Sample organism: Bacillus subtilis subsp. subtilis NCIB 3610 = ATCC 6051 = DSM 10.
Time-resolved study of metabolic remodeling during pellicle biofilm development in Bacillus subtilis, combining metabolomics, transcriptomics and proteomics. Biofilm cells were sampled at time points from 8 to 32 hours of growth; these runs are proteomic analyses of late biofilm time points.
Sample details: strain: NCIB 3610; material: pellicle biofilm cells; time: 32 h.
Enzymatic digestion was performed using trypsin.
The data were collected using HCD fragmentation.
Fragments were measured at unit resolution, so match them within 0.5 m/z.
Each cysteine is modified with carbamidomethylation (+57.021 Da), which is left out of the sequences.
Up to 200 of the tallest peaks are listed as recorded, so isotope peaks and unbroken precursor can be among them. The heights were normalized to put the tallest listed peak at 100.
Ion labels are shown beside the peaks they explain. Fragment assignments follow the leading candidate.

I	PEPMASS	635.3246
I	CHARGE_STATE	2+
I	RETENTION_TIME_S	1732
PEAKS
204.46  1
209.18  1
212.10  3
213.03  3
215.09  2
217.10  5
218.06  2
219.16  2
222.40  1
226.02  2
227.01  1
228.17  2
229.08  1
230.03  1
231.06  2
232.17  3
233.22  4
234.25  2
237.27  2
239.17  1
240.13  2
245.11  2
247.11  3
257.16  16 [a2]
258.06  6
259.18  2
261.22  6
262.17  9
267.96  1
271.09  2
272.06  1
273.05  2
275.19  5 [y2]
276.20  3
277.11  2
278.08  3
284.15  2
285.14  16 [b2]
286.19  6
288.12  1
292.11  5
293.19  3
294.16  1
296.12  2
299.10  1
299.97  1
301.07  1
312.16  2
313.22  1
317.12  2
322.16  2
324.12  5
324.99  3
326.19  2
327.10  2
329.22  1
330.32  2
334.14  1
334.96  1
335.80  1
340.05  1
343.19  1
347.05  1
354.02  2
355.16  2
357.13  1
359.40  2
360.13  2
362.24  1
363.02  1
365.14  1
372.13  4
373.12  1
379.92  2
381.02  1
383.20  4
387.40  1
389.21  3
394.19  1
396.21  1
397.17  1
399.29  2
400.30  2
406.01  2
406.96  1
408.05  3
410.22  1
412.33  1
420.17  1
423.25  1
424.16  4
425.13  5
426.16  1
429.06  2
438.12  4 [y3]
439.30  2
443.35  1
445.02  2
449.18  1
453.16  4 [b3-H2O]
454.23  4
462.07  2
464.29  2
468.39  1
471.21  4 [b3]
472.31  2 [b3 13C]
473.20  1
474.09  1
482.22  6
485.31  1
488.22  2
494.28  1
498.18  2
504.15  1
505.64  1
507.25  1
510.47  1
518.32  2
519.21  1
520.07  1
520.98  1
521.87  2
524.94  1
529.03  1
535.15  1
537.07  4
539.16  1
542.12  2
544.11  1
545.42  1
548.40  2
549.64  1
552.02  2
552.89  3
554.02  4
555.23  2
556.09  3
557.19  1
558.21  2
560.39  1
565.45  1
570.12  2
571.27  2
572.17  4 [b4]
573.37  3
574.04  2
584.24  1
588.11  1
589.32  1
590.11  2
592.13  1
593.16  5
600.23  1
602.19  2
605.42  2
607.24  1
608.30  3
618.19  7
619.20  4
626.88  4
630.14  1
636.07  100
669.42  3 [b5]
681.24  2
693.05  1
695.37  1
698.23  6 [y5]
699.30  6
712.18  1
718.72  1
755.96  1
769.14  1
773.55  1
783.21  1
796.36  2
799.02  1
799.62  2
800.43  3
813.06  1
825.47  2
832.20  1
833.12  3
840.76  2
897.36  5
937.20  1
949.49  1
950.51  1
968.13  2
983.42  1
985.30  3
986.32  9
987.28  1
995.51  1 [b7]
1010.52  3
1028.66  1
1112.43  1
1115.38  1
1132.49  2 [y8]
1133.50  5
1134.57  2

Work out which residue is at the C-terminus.
K (lysine).

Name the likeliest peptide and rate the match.
  HFWTPYYKK	secure

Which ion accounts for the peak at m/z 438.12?
m/z 438.12 is assigned as y3, that is, the last 3 residues (YKK), charge 1+.

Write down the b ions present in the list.
b2, b3, b4, b5 and b7.

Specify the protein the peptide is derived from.
Carboxypeptidase 1 (ypwA, P50848), residues 310 to 318.

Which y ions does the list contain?
y2, y3, y5 and y8.